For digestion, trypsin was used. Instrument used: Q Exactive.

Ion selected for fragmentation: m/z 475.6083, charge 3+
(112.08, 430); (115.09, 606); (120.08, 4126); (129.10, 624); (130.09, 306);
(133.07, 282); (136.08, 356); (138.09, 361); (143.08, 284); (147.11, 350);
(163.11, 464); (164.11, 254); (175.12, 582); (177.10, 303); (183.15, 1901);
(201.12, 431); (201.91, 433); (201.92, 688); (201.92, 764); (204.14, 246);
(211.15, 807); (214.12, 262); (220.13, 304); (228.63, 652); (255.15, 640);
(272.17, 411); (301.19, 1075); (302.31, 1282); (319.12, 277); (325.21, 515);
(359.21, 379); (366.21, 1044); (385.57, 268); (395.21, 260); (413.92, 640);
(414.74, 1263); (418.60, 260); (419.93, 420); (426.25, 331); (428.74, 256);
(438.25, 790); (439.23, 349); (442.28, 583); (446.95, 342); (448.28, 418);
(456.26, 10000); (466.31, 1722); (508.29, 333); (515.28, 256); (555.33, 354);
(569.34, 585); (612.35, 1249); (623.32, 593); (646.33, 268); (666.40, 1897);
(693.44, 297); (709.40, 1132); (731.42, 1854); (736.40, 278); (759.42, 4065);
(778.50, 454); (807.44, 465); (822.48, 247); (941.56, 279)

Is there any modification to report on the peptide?
No modifications to list.

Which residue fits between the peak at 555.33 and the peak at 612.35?
The difference is 57.02, which corresponds to glycine (G), residue mass 57.02.

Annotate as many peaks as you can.
175.12 [y1 +R]; 272.17 [y2 +P]; 359.21 [y3 +S]; 456.26 [y4 +P]; 228.63 [y4^2+]; 569.34 [y5 +L]; 666.40 [y6 +P]; 555.33 [b5]; 612.35 [b6 +G]; 759.42 [b7 +F]; 428.74 [b8^2+ +P]; 255.15 [y2-NH3]; 438.25 [y4-H2O]; 439.23 [y4-NH3]; 731.42 [a7]; 183.15 [internal PL-CO]; 211.15 [internal PL]; 120.08 [imm(F)]

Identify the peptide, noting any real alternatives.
{"GDRLLGFPLPSPR": "99%"}

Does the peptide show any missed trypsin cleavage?
Uncut after R3; total 1.

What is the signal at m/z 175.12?
mz=175.12; ion=y1; description=the last residue (R), charge 1+

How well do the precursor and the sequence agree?
From the calculated m/z, 475.6051, an error of +6.6 ppm follows.